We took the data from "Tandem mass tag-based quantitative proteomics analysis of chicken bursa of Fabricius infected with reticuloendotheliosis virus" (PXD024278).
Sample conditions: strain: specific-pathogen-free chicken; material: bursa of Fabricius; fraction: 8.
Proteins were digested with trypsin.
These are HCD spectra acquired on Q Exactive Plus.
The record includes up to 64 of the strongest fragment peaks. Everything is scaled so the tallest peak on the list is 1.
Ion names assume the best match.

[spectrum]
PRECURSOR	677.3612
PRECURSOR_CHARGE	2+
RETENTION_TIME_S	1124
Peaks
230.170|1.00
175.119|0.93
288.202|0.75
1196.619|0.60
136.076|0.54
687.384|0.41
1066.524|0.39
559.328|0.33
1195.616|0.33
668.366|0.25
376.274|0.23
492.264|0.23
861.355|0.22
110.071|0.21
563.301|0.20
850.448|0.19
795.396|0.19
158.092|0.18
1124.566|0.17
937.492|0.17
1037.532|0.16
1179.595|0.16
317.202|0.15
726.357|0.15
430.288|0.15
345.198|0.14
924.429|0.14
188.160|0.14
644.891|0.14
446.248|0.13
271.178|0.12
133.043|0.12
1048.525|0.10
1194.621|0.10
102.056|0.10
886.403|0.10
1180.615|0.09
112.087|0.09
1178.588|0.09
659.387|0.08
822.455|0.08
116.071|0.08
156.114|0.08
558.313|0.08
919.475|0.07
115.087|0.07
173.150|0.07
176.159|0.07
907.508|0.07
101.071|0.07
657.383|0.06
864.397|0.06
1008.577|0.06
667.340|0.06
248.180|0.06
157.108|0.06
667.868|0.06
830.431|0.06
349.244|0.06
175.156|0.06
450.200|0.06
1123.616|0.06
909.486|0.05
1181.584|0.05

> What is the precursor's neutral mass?
A neutral mass of 1352.708 Da follows from (m/z − 1.00728) × 2.

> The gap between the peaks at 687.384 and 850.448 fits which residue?
The peaks are 163.064 apart, matching tyrosine (Y) with residue mass 163.063.

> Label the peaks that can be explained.
175.119,y1
288.202,y2
667.340,y5
795.396,y6
924.429,y7
1037.532,y8
317.202,b1
430.288,b2
559.328,b3
687.384,b4
850.448,b5
937.492,b6
1066.524,b7
1179.595,b8
157.108,y1-H2O
158.092,y1-NH3
271.178,y2-NH3
919.475,b6-H2O
1048.525,b7-H2O
659.387,a4
822.455,a5
909.486,a6
668.366,p-H2O++
101.071,immonium Q
102.056,immonium E
112.087,immonium R-NH3
136.076,immonium Y
230.170,intact tag

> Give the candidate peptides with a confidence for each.
1) (tmt)-SLEQYSELR (prob. 99%)

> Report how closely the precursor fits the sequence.
Referenced to the computed m/z of 677.3642, the error is -4.5 ppm.

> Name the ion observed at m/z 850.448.
m/z 850.448 is b5: the first 5 residues (SLEQY), charge 1+.

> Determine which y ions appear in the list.
y1, y2, y5, y6, y7 and y8.